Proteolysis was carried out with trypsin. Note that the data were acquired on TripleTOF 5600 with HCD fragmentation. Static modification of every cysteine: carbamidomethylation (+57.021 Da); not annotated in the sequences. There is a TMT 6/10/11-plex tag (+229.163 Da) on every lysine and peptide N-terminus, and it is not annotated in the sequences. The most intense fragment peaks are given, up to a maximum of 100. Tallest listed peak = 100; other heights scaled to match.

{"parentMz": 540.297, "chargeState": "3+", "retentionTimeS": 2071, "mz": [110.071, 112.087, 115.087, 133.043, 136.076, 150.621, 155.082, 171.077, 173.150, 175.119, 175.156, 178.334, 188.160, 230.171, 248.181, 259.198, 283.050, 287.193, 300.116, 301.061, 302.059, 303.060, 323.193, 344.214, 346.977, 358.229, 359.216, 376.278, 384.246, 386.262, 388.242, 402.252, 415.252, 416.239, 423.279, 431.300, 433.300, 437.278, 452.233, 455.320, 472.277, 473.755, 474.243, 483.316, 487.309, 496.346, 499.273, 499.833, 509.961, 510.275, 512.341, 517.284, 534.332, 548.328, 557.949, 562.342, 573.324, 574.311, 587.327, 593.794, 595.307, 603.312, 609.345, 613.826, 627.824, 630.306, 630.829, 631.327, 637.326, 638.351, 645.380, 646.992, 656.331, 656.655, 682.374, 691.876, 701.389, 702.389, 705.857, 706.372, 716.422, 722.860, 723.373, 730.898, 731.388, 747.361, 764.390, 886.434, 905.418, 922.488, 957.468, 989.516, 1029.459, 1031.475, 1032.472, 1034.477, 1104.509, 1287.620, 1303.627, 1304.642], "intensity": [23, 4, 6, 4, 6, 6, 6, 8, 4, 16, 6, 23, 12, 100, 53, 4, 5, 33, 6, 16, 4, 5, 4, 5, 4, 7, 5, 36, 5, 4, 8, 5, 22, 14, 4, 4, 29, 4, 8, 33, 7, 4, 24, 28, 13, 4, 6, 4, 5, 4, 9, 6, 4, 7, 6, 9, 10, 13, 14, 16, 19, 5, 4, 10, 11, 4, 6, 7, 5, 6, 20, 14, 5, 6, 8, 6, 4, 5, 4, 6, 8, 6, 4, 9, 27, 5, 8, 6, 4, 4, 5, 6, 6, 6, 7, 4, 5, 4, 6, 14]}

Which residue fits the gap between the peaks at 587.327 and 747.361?
For a gap of 160.034, the match is cysteine (C) with carbamidomethylation, with residue mass 160.031.

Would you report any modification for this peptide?
Nope.

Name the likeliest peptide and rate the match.
EDLCRAPDGK, 0.90

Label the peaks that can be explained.
230.17 cleaved tag, 376.28 y1, 433.30 y2, 474.24 b2, 645.38 y4, 593.79 b8^2+, 587.33 b3, 573.32 y8^2+, 452.23 b5^2+, 716.42 y5, 631.33 y9^2+ isotope, 548.33 y3, 886.43 b5-17, 630.83 y9^2+, 359.22 b1, 747.36 b4, 957.47 b6-17, 133.04 imm(C(cam)), 323.19 y4^2+, 112.09 imm(R-17)

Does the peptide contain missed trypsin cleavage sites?
n = 1; after R5.

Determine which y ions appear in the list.
y1, y2, y3, y4, y5, y8 and y9.